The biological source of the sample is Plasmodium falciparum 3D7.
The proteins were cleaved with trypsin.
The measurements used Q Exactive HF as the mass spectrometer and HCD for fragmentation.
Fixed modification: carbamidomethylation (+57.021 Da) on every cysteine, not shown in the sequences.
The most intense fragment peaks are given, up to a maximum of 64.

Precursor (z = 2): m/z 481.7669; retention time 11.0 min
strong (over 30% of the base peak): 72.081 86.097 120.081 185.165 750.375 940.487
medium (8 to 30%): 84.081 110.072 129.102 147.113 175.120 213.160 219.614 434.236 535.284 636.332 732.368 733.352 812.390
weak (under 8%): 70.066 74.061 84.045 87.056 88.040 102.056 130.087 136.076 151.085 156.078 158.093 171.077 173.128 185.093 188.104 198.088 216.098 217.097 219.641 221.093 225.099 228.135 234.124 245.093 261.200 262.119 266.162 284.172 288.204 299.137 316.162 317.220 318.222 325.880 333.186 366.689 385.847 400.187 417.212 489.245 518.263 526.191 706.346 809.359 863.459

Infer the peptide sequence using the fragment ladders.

A neutral mass of 961.519 Da follows from the precursor at m/z 481.7669 with charge 2+.

The y-ion series, read from the C-terminus, with a start of 19.018 (water plus a proton):
y1 175.120: +156.102 = R
y3 333.186: +158.066 = possibly A + S, or G + T (order not shown)
y4 434.236: +101.050 = T
y5 535.284: +101.048 = T
y6 636.332: +101.048 = T
y7 750.375: +114.043 = N
y8 863.459: +113.084 = L/I
Last y ion to MH+: 99.07 = V

Partial sequence: VLNTTT<gap 158.066>R. Any L could be I.

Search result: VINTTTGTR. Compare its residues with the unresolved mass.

GT accounts for the 158.066 gap (calc. 158.069).
Calculated mass 961.519 Da; observed 961.519 Da.

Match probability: 0.99
Assignments:
175.120 → y(1)
333.186 → y(3)
434.236 → y(4)
535.284 → y(5)
636.332 → y(6)
750.375 → y(7)
863.459 → y(8)
213.160 → b(2)
158.093 → y(1)-NH3
316.162 → y(3)-NH3
417.212 → y(4)-NH3
732.368 → y(7)-H2O
733.352 → y(7)-NH3
366.689 → y(7)-H2O(2+)
185.165 → a(2)
188.104 → internal NT-CO
198.088 → internal NT-H2O
216.098 → internal NT
228.135 → internal IN
72.081 → imm(V)
74.061 → imm(T)
86.097 → imm(L/I)
87.056 → imm(N)